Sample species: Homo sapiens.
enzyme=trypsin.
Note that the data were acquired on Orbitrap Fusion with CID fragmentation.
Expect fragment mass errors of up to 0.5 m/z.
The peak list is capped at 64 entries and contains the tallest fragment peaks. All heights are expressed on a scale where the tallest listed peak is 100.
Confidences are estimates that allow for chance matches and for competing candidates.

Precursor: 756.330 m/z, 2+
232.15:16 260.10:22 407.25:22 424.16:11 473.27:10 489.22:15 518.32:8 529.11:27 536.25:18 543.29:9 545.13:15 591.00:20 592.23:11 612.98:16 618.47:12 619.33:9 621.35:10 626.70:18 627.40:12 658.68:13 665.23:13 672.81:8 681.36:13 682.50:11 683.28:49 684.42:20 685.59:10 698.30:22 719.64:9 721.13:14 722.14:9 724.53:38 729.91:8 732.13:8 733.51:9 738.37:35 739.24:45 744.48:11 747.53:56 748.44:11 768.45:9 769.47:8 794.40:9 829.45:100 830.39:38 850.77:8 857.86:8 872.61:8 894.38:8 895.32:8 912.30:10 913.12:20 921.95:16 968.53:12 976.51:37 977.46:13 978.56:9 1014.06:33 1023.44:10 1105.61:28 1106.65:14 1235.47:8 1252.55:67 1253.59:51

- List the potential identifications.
  C(cam)VFEM(ox)PNENDKL (99%)

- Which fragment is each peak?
  y4+ 489.22, y5+ 618.47, y7+ 829.45, y8+ 976.51, y9+ 1105.61, y10+ 1252.55, b2+ 260.10, b3+ 407.25, b4+ 536.25, b5+ 683.28, b7+ 894.38, b8+ 1023.44, b4-H2O+ 518.32, b5-H2O+ 665.23, a2+ 232.15, p-H2O++ 747.53, b5+ isotope 684.42, y7+ isotope 830.39, y8+ isotope 977.46, y9+ isotope 1106.65, y10+ isotope 1253.59

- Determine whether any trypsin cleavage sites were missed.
  1 missed: after K11.

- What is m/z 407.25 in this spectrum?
  The annotation at m/z 407.25 is b3+, which stands for the first 3 residues (CVF), charge 1+.

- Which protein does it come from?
  Vesicle-associated membrane protein-associated protein A (VAPA, Q9P0L0), residues 128 to 139.

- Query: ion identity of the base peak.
  You are looking at y7+ at m/z 829.45, which corresponds to the last 7 residues (PNENDKL), charge 1+.